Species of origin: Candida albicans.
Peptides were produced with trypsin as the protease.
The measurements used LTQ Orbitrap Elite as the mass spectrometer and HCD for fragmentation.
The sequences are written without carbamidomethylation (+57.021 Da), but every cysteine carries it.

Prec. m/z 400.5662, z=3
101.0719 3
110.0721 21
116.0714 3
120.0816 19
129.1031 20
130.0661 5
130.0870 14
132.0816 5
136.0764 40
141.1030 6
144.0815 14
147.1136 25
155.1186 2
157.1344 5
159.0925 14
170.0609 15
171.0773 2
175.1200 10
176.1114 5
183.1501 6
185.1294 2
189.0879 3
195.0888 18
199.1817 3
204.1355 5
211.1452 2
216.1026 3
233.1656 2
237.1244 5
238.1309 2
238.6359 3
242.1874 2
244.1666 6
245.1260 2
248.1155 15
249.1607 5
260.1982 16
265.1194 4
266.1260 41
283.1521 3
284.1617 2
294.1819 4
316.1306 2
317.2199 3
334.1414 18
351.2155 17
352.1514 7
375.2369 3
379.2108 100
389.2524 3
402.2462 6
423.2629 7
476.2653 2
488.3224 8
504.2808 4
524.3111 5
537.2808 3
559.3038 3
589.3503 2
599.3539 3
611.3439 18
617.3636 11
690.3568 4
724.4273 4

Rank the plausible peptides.
HGAIPLSTYLK - 0.99

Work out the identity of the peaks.
b4 (379.21); b3 (266.13); imm(Y) (136.08); y1 (147.11); imm(H) (110.07); y1-H2O (129.10); b2 (195.09); y5 (611.34); internal STY-H2O (334.14); a4 (351.22); y2 (260.20); b3-H2O (248.12); y1-NH3 (130.09); internal STY (352.15); y3 (423.26); internal IP-CO (183.15); internal TY-CO (237.12); internal AI-CO (157.13); y4 (524.31); y6 (724.43); internal TY (265.12); b5²⁺ (238.64); internal ST (189.09); internal AI (185.13); internal ST-H2O (171.08); b5 (476.27); internal IP (211.15); a3 (238.13); y2-H2O (242.19); b6 (589.35)

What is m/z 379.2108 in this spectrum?
That peak, m/z 379.2108, is b4: the first 4 residues (HGAI), charge 1+.

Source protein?
Large ribosomal subunit protein eL21 (RPL21A, A0A1D8PGY0), residues 22 to 32.

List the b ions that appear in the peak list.
b2, b3, b4, b5 and b6.